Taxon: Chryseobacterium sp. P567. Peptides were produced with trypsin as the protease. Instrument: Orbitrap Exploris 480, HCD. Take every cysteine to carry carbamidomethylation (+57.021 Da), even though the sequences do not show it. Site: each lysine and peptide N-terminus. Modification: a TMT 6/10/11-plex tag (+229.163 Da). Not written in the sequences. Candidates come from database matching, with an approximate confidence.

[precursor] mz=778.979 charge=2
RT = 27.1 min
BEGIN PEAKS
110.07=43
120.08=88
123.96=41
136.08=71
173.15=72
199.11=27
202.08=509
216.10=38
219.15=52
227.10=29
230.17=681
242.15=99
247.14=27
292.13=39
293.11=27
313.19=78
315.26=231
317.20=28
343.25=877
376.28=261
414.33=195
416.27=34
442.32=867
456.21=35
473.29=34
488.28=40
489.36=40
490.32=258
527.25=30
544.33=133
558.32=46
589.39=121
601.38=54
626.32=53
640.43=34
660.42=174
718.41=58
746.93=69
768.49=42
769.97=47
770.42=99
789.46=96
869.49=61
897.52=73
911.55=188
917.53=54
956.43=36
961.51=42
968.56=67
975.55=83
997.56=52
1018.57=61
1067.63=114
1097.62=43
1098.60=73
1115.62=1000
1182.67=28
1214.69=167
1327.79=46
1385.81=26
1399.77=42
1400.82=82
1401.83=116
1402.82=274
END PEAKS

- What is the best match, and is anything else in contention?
  LVPTQEAVNK
Reliability: 90%
Close rivals: n/a

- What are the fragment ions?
  int. PT 199.11
tag ion 230.17
a1 315.26
b1 343.25
y1 376.28
a2 414.33
b2 442.32
int. PTQE 456.21
y2-NH3 473.29
y2 490.32
int. PTQEA 527.25
y8²⁺ 558.32
y3 589.39
int. PTQEAV 626.32
b4 640.43
y4 660.42
b5 768.49
p-H2O²⁺ 769.97
y5 789.46
b6 897.52
y6 917.53
b7 968.56
y7 1018.57
b8 1067.63
y8-H2O 1097.62
y8-NH3 1098.60
y8 1115.62
y9 1214.69